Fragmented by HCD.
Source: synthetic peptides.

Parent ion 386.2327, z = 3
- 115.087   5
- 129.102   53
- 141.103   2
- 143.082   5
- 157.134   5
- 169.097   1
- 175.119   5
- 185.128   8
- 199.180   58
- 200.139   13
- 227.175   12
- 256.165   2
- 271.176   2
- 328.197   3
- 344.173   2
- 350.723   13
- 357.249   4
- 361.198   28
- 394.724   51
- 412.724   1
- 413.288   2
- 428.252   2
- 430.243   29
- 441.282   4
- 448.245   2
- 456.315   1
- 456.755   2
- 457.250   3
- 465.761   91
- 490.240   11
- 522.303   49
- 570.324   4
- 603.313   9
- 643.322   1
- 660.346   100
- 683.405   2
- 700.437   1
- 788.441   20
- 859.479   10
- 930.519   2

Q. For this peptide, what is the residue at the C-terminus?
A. The residue is arginine (R).

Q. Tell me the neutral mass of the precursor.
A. Subtract 1.00728 from the m/z and multiply the result by 3: 1155.676 Da.

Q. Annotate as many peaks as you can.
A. internal AA-CO (115.09), internal AA (143.08), internal LA-CO (157.13), y1 (175.12), internal LA (185.13), a2 (199.18), internal AK (200.14), b2 (227.18), internal LAA (256.17), internal AAK (271.18), internal AAKG (328.20), y2-NH3 (344.17), y2 (361.20), y6²⁺ (394.72), internal KGLE (428.25), y7²⁺ (430.24), y8-H2O²⁺ (456.76), y8-NH3²⁺ (457.25), y8²⁺ (465.76), y3 (490.24), y9²⁺ (522.30), y5-NH3 (643.32), y5 (660.35), y6 (788.44), y7 (859.48), y8 (930.52)

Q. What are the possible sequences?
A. LLAAKGLEWR
Confidence in the match: 0.99
Other possibilities: none